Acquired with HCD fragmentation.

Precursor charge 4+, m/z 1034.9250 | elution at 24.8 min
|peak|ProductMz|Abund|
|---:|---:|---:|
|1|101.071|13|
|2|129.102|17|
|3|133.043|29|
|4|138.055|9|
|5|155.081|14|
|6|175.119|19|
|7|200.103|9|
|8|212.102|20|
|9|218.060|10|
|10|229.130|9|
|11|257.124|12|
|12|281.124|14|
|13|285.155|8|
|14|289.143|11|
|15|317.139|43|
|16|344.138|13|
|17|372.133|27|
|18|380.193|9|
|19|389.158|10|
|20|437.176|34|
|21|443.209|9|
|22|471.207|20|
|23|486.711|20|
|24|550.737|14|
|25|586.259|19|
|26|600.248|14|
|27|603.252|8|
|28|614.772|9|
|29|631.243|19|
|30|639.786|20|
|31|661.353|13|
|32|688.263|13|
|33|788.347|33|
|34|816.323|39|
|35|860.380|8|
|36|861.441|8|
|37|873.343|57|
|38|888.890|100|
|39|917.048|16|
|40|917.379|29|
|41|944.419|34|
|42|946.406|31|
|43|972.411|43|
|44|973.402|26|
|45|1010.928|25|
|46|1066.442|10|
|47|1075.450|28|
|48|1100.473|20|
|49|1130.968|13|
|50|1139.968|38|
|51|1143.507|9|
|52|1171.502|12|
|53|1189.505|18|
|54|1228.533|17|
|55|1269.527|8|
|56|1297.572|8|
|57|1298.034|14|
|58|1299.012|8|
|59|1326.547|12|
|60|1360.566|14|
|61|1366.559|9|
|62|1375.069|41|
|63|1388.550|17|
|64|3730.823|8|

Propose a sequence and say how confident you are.
RC[+57.0215]PGC[+57.0215]GQGVQAGC[+57.0215]PGGC[+57.0215]VEEEDGGSPAEGC[+57.0215]AEAEGC[+57.0215]LRR
Confidence in the match: 0.99
Other contenders: n/a

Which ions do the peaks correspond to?
101.071 = imm. Q; 133.043 = imm. C(cam); 155.081 = PG internal; 175.119 = y1+; 200.103 = QA internal; 212.102 = PGG internal; 218.060 = GC[+57.0215] internal; 257.124 = QAG internal; 285.155 = QGV internal; 289.143 = a2+; 317.139 = b2+; 372.133 = PGC[+57.0215]G internal; 437.176 = b8++; 471.207 = b4+; 486.711 = b9++; 550.737 = b10++; 586.259 = b11++; 600.248 = PGGC[+57.0215]VE internal; 603.252 = a5+; 614.772 = b12++; 631.243 = b5+; 639.786 = y11++; 661.353 = y5+; 688.263 = b6+; 788.347 = y14++; 816.323 = b7+; 860.380 = y16++; 861.441 = y7+; 873.343 = b8+; 888.890 = y17++; 917.048 = y26+++; 917.379 = y26+++ 13C; 944.419 = a9+; 946.406 = y18++; 972.411 = b9+; 1010.928 = y19++; 1066.442 = y20-H2O++; 1075.450 = y20++; 1100.473 = b10+; 1130.968 = y21-H2O++; 1139.968 = y21++; 1143.507 = a11+; 1171.502 = b11+; 1189.505 = y22++; 1228.533 = b12+; 1269.527 = y23++; 1298.034 = y24++; 1326.547 = y25++; 1360.566 = a13+; 1366.559 = y26-NH3++; 1375.069 = y26++; 1388.550 = b13+